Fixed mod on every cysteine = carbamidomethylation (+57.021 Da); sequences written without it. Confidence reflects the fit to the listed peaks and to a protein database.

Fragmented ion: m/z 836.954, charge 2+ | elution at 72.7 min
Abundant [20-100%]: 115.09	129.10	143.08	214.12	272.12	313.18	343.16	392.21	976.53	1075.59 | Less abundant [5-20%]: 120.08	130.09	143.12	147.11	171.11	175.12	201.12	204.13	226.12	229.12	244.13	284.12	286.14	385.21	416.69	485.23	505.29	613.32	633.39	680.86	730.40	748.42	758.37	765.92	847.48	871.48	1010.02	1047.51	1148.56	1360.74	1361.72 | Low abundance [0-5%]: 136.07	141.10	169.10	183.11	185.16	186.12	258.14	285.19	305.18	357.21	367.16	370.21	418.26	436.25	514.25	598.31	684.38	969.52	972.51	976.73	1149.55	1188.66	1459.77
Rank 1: (carb)-VAVGDIVEVDKISTGK, probability 90%
Modified residues: carbamylation on the N-terminus
Theoretical neutral mass: 1671.9043 Da
Protein's organism: Streptomyces coelicolor
Observed mass: 1671.893 Da
Peak assignments: 115.09 a1, 129.10 y1-H2O, 130.09 y1-NH3, 143.08 b1, 143.12 internal-AV-CO, 147.11 y1, 171.11 internal-AV, 183.11 internal-IS-H2O, 186.12 a2, 201.12 internal-IS, 204.13 y2, 214.12 b2, 229.12 internal-DI, 244.13 internal-DK, 272.12 internal-VGD, 285.19 a3, 286.14 internal-GDI, 305.18 y3, 313.18 b3, 343.16 internal-AVGD, 357.21 internal-DKI, 370.21 b4, 385.21 internal-VGDI, 392.21 y4, 485.23 b5, 505.29 y5, 598.31 b6, 633.39 y6, 680.86 y13++, 730.40 y14++, 748.42 y7, 765.92 y15++, 847.48 y8, 976.53 y9, 1075.59 y10, 1188.66 y11, 1360.74 y13, 1459.77 y14

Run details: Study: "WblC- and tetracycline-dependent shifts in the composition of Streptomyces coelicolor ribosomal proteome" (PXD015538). organism=Streptomyces coelicolor A3(2). Experimental condition: strain: A3(2); material: 70S ribosome fraction; genotype: wblC deletion mutant; treatment: tetracycline; dose: 0.25 µg/ml; time: 2 h. The proteins underwent trypsin digestion. Instrument = Q Exactive; fragmentation = HCD.